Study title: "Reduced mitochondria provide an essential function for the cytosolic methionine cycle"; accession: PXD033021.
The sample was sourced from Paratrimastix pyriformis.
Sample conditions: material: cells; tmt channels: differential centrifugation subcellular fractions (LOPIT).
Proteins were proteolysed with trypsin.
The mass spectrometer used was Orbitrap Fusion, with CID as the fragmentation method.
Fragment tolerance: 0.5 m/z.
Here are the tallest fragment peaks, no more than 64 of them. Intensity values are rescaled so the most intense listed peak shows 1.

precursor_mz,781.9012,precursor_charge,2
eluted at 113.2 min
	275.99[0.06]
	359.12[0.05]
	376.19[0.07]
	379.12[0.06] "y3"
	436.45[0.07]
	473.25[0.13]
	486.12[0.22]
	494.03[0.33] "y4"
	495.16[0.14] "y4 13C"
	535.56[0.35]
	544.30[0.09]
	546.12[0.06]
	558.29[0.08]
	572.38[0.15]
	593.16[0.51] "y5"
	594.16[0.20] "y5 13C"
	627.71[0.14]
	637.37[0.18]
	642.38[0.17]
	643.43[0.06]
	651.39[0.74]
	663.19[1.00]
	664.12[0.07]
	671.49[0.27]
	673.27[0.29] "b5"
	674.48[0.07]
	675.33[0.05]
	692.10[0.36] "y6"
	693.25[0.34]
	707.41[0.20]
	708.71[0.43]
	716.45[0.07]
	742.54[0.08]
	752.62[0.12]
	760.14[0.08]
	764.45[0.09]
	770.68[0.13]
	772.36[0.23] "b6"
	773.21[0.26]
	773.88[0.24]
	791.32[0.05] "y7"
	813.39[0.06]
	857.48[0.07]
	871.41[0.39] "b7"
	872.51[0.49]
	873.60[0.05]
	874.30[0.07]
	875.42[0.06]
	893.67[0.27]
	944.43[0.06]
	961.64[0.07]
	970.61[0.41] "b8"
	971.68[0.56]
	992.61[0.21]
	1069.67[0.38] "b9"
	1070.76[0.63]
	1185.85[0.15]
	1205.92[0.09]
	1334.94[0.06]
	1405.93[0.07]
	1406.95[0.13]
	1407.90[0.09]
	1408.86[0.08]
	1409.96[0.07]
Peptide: (tmt)-VTDGAVVVVDC(cam)AE
Assignment confidence: 0.99
Mods: a TMT 6/10/11-plex tag on the N-terminus and carbamidomethylation on C11
Chemical formula: C63[13C]4H112N15[15N]O24S
Theoretical neutral mass: 1561.7861 Da
Mass error: +1.1 ppm
Bonds covered: 6 of 12
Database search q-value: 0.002
Protein's organism: Paratrimastix pyriformis
Specificity: one end was not made by the enzyme